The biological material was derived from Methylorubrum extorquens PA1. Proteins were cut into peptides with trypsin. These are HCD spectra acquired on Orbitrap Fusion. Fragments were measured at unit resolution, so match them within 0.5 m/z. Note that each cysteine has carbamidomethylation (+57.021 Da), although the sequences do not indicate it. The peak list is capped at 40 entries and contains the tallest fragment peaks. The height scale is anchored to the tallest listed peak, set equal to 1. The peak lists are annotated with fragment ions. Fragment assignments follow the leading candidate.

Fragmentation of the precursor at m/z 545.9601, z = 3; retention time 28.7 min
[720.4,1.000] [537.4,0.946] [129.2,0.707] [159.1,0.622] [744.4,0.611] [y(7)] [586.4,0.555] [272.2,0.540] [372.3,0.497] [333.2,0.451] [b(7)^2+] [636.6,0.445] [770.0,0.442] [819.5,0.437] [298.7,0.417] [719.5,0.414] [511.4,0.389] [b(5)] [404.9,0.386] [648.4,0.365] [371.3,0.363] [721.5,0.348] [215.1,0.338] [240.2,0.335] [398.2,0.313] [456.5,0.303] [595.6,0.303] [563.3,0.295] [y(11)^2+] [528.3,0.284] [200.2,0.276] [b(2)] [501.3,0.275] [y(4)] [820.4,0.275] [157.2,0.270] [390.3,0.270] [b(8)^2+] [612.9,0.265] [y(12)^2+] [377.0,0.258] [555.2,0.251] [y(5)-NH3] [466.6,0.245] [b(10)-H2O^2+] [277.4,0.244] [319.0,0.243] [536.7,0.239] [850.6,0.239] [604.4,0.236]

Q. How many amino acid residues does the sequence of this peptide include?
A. 16 residues long.

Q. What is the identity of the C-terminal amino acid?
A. K, lysine.

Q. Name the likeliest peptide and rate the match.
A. KAVLVPGNIGDAGHCK - near certain

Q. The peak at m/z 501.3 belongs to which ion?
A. You are looking at y(4) at m/z 501.3, which corresponds to the last 4 residues (GHCK), charge 1+.

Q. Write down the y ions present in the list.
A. y4, y7, y11 and y12.

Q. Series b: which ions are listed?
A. b2, b5, b7 and b8.

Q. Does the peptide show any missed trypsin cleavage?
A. Missed sites: 1, after K1.